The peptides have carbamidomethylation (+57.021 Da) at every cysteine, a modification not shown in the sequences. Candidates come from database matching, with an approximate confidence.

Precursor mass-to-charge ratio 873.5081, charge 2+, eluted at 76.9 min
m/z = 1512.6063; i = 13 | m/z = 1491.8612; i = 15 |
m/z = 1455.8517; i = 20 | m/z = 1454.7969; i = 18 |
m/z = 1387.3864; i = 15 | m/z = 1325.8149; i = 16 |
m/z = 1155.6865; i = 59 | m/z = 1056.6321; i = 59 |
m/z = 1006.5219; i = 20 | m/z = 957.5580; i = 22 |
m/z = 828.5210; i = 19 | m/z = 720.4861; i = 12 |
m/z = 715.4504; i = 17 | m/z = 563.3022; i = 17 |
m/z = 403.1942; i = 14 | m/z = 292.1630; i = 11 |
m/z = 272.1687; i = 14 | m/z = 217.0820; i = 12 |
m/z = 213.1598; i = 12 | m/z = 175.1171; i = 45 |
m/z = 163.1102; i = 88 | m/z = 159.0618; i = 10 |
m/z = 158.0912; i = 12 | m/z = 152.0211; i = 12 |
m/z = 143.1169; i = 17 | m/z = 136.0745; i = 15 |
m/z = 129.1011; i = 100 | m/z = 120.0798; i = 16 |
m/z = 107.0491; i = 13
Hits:
  KYEGLVVEIGLLEKR (0.99)
Modified residues: none; Error: -4.0 ppm; Matched intensity: 42%; From protein: DUF349 domain-containing protein (SCO1511, Q8CK26); Position in protein: 44-58; Observed mass: 1745.002 Da; Residues the ladder does not order: K1-Y2, G4-L5, G10-K14
Annotated peaks:
m/z = 1512.6063; i = 13; ann = unassigned | m/z = 1491.8612; i = 15; ann = unassigned |
m/z = 1455.8517; i = 20; ann = unassigned | m/z = 1454.7969; i = 18; ann = unassigned |
m/z = 1387.3864; i = 15; ann = unassigned | m/z = 1325.8149; i = 16; ann = y12 |
m/z = 1155.6865; i = 59; ann = y10 | m/z = 1056.6321; i = 59; ann = y9 |
m/z = 1006.5219; i = 20; ann = unassigned | m/z = 957.5580; i = 22; ann = y8 |
m/z = 828.5210; i = 19; ann = y7 | m/z = 720.4861; i = 12; ann = unassigned |
m/z = 715.4504; i = 17; ann = y6 | m/z = 563.3022; i = 17; ann = unassigned |
m/z = 403.1942; i = 14; ann = b3-H2O | m/z = 292.1630; i = 11; ann = b2 |
m/z = 272.1687; i = 14; ann = unassigned | m/z = 217.0820; i = 12; ann = unassigned |
m/z = 213.1598; i = 12; ann = int LV | m/z = 175.1171; i = 45; ann = y1 |
m/z = 163.1102; i = 88; ann = unassigned | m/z = 159.0618; i = 10; ann = unassigned |
m/z = 158.0912; i = 12; ann = y1-NH3 | m/z = 152.0211; i = 12; ann = unassigned |
m/z = 143.1169; i = 17; ann = unassigned | m/z = 136.0745; i = 15; ann = Imm-Y |
m/z = 129.1011; i = 100; ann = unassigned | m/z = 120.0798; i = 16; ann = unassigned |
m/z = 107.0491; i = 13; ann = unassigned

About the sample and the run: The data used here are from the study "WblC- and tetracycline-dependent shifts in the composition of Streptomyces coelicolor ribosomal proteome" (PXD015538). Taxon: Streptomyces coelicolor A3(2). The sample: strain: A3(2); material: 70S ribosome fraction; genotype: wblC deletion mutant; treatment: tetracycline; dose: 0.25 µg/ml; time: 2 h. Proteolytic enzyme: trypsin. The fragmentation method was HCD, and the measurements were made on Q Exactive.